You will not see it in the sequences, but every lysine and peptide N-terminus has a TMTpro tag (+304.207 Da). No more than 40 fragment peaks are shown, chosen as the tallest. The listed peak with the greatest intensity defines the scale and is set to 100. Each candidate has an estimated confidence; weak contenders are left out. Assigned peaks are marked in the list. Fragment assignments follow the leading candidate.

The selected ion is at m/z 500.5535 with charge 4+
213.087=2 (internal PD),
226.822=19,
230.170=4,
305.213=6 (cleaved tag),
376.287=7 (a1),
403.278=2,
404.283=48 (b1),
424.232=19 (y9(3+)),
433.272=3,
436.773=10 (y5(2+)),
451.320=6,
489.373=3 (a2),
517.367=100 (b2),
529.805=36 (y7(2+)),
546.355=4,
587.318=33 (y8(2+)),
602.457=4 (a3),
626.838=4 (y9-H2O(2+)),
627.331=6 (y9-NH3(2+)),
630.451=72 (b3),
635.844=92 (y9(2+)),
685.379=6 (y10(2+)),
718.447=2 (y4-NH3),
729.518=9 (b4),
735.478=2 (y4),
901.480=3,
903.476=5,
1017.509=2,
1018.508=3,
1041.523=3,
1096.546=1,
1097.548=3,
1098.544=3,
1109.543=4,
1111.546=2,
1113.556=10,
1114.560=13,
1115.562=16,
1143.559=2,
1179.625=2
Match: VIIVPDGEHAGKR (0.99)
Modifications: only the fixed ones; Formula: C77[13C]14H153N21[15N]4O24; Monoisotopic mass: 1998.1871 Da; Mass error: -1.1 ppm; Matched intensity: 81%; Precursor neutral mass: 1998.185 Da

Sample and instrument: Enzyme used for proteolysis: trypsin. The spectra were recorded on Orbitrap Fusion Lumos.